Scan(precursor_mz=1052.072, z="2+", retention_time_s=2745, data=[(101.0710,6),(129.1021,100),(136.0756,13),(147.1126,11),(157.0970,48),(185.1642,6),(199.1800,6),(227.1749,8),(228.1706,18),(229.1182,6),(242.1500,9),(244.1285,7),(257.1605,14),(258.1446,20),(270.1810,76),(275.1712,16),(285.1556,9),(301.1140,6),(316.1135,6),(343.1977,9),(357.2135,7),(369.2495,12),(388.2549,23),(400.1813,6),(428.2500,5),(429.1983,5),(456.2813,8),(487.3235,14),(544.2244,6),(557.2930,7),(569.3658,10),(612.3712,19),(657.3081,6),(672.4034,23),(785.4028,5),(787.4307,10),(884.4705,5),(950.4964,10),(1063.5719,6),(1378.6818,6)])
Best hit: (carb)-IIVKDLAEDLYDGQVLQK - 99%
Modified residues: carbamylation on the N-terminus | Elemental formula: C94H155N23O31 | Calculated monoisotopic mass: 2102.1259 Da | Intensity explained: 90% | Protein: Alpha-parvin (PARVA, Q9NVD7) | Species: Homo sapiens | Observed mass: 2102.129 Da
Interpreted peaks:
147.1126: y1
275.1712: y2
388.2549: y3
487.3235: y4
672.4034: y6
787.4307: y7
950.4964: y8
1063.5719: y9
1378.6818: y12
157.0970: b1
270.1810: b2
369.2495: b3
612.3712: b5
257.1605: y2-H2O
258.1446: y2-NH3
129.1021: a1
228.1706: VK internal
229.1182: DL internal
242.1500: LQ internal
244.1285: KD internal
285.1556: GQV internal
301.1140: DGQ internal
316.1135: AED internal
343.1977: VKD internal
357.2135: KDL internal
400.1813: DGQV internal
428.2500: KDLA internal
429.1983: DLAE internal
456.2813: IVKD internal
101.0710: imm. Q
136.0756: imm. Y

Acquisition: Sample source (organism): Homo sapiens. Experimental condition: clinical group: histologically normal; time: fetal; material: ovary; extract: basic reversed-phase peptide fractionation; method: basic reversed-phase fractionation, LTQ Orbitrap Velos; fraction: 23. The digestion used trypsin. MS/MS fragmentation: HCD.